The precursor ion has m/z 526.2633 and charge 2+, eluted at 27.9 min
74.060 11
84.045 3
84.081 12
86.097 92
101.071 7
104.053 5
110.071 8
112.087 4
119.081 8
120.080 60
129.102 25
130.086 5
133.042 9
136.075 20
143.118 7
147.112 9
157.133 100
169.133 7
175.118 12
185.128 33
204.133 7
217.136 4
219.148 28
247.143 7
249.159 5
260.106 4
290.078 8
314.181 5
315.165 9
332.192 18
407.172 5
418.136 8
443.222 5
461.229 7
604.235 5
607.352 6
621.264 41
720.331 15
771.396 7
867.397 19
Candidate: AIFVC(+57.02)EQGK [confident, 99%]
PTMs: carbamidomethylation on C5 | Chemical formula: C46H74N12O14S | Intensity explained: 84% | Source protein: Phosphoglucosamine mutase (glmM, A0A0K2GC66) | Location: 257-265 | Measured neutral mass: 1050.512 Da | Order not shown by the fragments: A1-I2
Labelled peaks:
m/z 147.112: y(1)
m/z 204.133: y(2)
m/z 461.229: y(4)
m/z 621.264: y(5)
m/z 867.397: y(7)
m/z 185.128: b(2)
m/z 332.192: b(3)
m/z 720.331: b(6)
m/z 129.102: y(1)-H2O
m/z 130.086: y(1)-NH3
m/z 315.165: y(3)-NH3
m/z 443.222: y(4)-H2O
m/z 604.235: y(5)-NH3
m/z 314.181: b(3)-H2O
m/z 157.133: a(2)
m/z 219.148: int. FV-CO
m/z 247.143: int. FV
m/z 260.106: int. VC(+57.02)
m/z 290.078: int. C(+57.02)E
m/z 407.172: int. FVC(+57.02)
m/z 418.136: int. C(+57.02)EQ
m/z 84.045: E-H2O immonium
m/z 84.081: K-NH3 immonium
m/z 86.097: L/I immonium
m/z 101.071: Q immonium
m/z 120.080: F immonium
m/z 133.042: C(cam) immonium

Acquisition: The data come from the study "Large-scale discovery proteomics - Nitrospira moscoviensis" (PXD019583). The material is from Nitrospira moscoviensis. Experimental condition: run type: fraction series; strain: M-1; genome: NZ_CP011801.1; material: cells; medium: NOB mineral salts medium with nitrite; setting: membrane bioreactor, steady state; extract: soluble protein fraction, high pH reversed-phase fractionated; fraction: high pH fraction 3. Cleavage enzyme: trypsin. Mass spectrometer used: Q Exactive.